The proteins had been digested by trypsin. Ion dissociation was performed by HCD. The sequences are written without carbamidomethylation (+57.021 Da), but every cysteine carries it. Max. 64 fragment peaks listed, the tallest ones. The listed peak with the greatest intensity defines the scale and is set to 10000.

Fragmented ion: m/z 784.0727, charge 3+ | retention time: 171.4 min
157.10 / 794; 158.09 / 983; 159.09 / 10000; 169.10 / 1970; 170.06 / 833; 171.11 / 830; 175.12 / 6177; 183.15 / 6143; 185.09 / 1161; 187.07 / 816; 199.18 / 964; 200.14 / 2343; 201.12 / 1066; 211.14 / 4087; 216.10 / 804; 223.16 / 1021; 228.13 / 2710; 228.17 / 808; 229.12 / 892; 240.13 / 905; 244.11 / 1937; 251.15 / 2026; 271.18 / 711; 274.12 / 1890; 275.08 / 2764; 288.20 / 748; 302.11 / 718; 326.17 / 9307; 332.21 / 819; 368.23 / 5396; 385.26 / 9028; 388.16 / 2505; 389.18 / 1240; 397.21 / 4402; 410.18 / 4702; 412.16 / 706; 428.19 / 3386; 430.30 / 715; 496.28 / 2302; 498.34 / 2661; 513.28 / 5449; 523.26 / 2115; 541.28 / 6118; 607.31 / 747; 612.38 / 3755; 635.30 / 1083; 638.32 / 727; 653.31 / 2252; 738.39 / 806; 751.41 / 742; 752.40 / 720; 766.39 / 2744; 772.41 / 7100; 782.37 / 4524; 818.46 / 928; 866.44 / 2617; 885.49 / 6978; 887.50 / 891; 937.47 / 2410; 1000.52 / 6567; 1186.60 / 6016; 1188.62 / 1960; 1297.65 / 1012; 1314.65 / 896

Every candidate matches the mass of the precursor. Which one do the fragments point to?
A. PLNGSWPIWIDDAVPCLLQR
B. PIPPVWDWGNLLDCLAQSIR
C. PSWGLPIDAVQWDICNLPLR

C. The b and y ion matches total 4 for A, 4 for B and 17 for C.

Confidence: 0.99
Peak annotations: 159.09 = imm(W), 326.17 = internal-PID, 385.26 = y3, 772.41 = y6, 885.49 = y7, 1000.52 = y8, 175.12 = y1, 183.15 = internal-LP-CO, 541.28 = b5, 1186.60 = y9, 513.28 = a5, 368.23 = y3-NH3, 410.18 = b4-H2O, 397.21 = internal-PIDA, 211.14 = internal-LP, 612.38 = y5, 428.19 = b4, 275.08 = internal-CN, 228.13 = internal-VQ, 498.34 = y4, 866.44 = b8, 388.16 = internal-ICN, 937.47 = b9, 200.14 = internal-VQ-CO, 496.28 = internal-PIDAV, 523.26 = b5-H2O, 244.11 = internal-WG, 274.12 = internal-SW, 185.09 = b2, 201.12 = internal-ID-CO, 1297.65 = y10-NH3, 158.09 = y1-NH3, 1314.65 = y10, 229.12 = internal-ID, 171.11 = internal-GL, 187.07 = internal-DA, 157.10 = a2, 288.20 = y2, 751.41 = b7, 638.32 = b6, 302.11 = internal-WD, 271.18 = y2-NH3